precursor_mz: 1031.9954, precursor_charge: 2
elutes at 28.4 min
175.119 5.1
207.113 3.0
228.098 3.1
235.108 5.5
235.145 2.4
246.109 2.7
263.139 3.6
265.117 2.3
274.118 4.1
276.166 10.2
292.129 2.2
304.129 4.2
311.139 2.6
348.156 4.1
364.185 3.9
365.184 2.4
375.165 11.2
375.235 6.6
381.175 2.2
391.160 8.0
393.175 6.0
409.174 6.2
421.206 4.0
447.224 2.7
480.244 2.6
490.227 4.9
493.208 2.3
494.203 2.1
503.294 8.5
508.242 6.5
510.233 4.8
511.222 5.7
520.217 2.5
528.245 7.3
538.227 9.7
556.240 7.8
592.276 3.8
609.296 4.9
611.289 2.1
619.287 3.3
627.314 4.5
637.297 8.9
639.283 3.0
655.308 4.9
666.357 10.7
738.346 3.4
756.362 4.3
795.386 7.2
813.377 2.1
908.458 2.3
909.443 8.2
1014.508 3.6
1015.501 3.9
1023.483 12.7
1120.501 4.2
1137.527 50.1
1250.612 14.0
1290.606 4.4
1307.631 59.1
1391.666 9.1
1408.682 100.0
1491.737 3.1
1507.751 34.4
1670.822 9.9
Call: FSGTYVTGINNNEYQVTR (confidence 99%)
Modified residues: none
Chemical formula: C90H135N25O31
Error: +0.3 ppm
Explained intensity: 84%
Backbone bonds with an ion: 15 of 17
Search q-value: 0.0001
Order not fixed by the main ion series: F1-S2, N12-E13
Interpreted peaks: {"1408.682": "y12", "1307.631": "y11", "1137.527": "y9", "1507.751": "y13", "1250.612": "y10", "1023.483": "y8", "375.165": "b4-H2O", "666.357": "y5", "276.166": "y2", "1670.822": "y14", "538.227": "b5-H2O", "1391.666": "y12-NH3", "637.297": "b6-H2O", "503.294": "y4", "909.443": "y7", "556.240": "b5", "528.245": "a5", "375.235": "y3", "409.174": "internal-SGTY", "393.175": "b4", "235.108": "b2", "175.119": "y1", "655.308": "b6", "627.314": "a6", "1290.606": "y11-NH3", "756.362": "b7", "1120.501": "y9-NH3", "274.118": "b3-H2O", "421.206": "internal-GTYV", "364.185": "internal-TYV", "263.139": "internal-YV", "738.346": "b7-H2O", "228.098": "internal-SGT-H2O", "207.113": "a2", "246.109": "internal-SGT", "365.184": "a4", "235.145": "internal-YV-CO", "908.458": "b9-H2O", "265.117": "internal-TY", "292.129": "b3", "813.377": "b8"}

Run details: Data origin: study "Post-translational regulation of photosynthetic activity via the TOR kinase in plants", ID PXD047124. Sample species: Nicotiana benthamiana. Conditions of this sample: material: leaf; treatment: biotin labelling; extract: streptavidin enrichment of biotinylated proteins. For digestion, trypsin was used. Acquisition details: instrument Q Exactive, fragmentation HCD.